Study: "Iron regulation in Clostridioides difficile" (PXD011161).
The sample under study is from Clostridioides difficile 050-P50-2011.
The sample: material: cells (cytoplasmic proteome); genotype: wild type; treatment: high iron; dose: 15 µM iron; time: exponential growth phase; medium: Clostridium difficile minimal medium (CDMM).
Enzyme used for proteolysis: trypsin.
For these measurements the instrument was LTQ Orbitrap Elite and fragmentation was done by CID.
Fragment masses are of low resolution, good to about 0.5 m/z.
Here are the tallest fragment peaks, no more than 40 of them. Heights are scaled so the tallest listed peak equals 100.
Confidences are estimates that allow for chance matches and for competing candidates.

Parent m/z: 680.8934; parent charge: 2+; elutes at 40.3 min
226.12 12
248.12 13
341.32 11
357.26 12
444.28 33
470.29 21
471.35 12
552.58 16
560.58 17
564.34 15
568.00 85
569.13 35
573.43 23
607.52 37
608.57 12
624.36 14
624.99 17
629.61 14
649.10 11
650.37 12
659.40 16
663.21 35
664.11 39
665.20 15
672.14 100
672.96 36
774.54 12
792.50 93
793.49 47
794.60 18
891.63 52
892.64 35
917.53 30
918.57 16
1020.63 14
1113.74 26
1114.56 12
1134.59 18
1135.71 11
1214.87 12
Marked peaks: 248.12 (y_2), 341.32 (b_3), 444.28 (y_4), 470.29 (b_4), 568.00 (y_10^2+), 607.52 (y_5), 608.57 (y_5 M+1), 624.36 (y_11^2+), 672.14 (prec-H2O^2+), 774.54 (y_7-H2O), 792.50 (y_7), 793.49 (y_7 M+1), 891.63 (y_8), 892.64 (y_8 M+1), 917.53 (b_8), 918.57 (b_8 M+1), 1020.63 (y_9), 1113.74 (b_10), 1114.56 (b_10 M+1), 1134.59 (y_10), 1135.71 (y_10 M+1)
ID: LLNEVGKYPVTK - 99%
PTMs: none
Formula: C63H105N15O18
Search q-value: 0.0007
Observed mass: 1359.772 Da